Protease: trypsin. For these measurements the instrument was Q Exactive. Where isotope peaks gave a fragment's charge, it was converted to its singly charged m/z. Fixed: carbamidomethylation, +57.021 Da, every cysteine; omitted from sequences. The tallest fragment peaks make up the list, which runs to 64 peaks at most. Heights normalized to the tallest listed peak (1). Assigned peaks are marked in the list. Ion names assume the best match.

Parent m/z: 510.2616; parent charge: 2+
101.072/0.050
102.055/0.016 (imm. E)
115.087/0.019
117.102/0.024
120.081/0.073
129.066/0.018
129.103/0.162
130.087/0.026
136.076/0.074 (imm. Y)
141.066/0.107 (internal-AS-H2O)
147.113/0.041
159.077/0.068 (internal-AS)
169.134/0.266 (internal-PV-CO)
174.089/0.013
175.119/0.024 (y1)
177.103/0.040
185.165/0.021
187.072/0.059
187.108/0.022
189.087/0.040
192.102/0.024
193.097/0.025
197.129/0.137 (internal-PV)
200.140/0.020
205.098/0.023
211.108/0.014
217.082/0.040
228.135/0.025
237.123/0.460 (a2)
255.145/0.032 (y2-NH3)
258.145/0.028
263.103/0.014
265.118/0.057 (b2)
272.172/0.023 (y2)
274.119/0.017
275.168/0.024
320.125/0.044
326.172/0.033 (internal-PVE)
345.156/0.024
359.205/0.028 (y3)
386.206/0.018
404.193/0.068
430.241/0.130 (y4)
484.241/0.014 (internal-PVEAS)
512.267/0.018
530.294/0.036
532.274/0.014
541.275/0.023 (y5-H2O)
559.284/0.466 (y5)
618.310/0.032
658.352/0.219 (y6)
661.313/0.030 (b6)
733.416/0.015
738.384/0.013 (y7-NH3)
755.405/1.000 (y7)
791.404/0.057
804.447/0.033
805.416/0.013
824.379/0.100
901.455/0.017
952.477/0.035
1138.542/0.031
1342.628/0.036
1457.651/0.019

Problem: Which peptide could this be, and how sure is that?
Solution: {"TYPVEASPR": 0.99}

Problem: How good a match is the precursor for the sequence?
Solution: Theory gives m/z 510.2615; the error is then +0.3 ppm.

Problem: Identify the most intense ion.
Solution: The peak at m/z 755.405 belongs to y7, i.e. the last 7 residues (PVEASPR), charge 1+.

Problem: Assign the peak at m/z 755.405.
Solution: mz=755.405; ion=y7; description=the last 7 residues (PVEASPR), charge 1+